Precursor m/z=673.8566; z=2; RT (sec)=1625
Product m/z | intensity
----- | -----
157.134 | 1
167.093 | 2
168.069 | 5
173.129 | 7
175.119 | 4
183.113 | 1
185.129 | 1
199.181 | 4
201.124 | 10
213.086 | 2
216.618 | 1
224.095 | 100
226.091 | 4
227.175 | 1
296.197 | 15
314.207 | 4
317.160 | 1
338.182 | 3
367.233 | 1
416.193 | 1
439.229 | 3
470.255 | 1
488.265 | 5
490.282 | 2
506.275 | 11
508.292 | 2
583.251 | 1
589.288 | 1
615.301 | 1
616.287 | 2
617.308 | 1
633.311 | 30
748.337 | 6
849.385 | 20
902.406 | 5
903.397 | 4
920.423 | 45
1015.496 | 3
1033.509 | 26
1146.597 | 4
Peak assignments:
  157.134 int IA-CO
  173.129 a2
  175.119 y1
  183.113 b2-H2O
  185.129 int IA
  199.181 int II-CO
  201.124 b2
  227.175 int II
  296.197 b3-H2O
  314.207 b3
  338.182 y2
  416.193 y6-H2O^2
  439.229 y3
  615.301 y4-H2O
  616.287 y4-NH3
  633.311 y4
  748.337 y5
  849.385 y6
  902.406 y7-H2O
  903.397 y7-NH3
  920.423 y7
  1015.496 y8-H2O
  1033.509 y8
  1146.597 y9
ID: LSIIATDH[Carbamidomethyl]TYR [strong, 90%]
PTMs: carbamidomethylation on H8
Elemental formula: C59H95N17O19
Mass error: -0.3 ppm
Explained intensity: 59%
Backbone bonds with an ion: 9 of 10
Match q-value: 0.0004
From protein: Collagen alpha-1(VI) chain (Col6a1, Q04857)
Residues whose order the peaks leave open: L1-S2

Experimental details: The sample under study is from Mus musculus. Experimental condition: strain: C57BL/6; material: knee joint cartilage; health: osteoarthritis (anterior cruciate ligament transection). Enzyme used for proteolysis: trypsin. Tandem mass spectra were obtained on Q Exactive HF.